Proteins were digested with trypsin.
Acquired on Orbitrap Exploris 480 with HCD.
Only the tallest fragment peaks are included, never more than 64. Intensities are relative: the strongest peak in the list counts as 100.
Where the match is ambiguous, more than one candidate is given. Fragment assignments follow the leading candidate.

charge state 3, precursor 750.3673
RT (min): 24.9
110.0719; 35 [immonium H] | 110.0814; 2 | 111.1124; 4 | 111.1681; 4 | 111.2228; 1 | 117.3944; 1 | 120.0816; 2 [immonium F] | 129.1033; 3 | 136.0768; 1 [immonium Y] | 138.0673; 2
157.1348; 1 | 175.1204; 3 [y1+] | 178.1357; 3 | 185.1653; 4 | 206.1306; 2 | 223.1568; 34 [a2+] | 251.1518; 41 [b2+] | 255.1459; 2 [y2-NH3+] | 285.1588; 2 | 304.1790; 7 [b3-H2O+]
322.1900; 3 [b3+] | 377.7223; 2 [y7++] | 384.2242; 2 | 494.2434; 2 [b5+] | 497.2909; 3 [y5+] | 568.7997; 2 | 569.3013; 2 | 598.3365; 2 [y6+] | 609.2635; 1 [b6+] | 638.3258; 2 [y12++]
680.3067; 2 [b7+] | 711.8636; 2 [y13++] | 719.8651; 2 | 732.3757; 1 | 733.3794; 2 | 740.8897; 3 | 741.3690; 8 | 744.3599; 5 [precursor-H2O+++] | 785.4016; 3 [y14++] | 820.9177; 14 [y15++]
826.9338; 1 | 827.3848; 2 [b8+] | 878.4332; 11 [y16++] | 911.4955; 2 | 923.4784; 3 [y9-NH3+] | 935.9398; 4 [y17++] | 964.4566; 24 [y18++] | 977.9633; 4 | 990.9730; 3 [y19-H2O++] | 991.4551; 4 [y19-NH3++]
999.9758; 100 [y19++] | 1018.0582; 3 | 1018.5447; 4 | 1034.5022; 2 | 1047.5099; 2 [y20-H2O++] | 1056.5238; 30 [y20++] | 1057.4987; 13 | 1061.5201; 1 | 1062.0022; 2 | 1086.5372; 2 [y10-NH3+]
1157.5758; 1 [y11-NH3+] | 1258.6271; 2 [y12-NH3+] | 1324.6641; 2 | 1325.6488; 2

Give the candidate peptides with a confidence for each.
HLAGDDAFFTAYGERTPGAPR 99%

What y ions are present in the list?
y1, y5, y6, y7, y12, y13, y14, y15, y16, y17, y18, y19 and y20.

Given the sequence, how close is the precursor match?
Error +6.2 ppm vs. calculated m/z 750.3627.

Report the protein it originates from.
Formate dehydrogenase accessory protein FdhE (C3Y92_09230, A0A4P6HKE5, Solidesulfovibrio carbinolicus), residues 124 to 144.

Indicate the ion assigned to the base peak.
At m/z 999.9758 the ion is y19++, which denotes the last 19 residues (AGDDAFFTAYGERTPGAPR), charge 2+.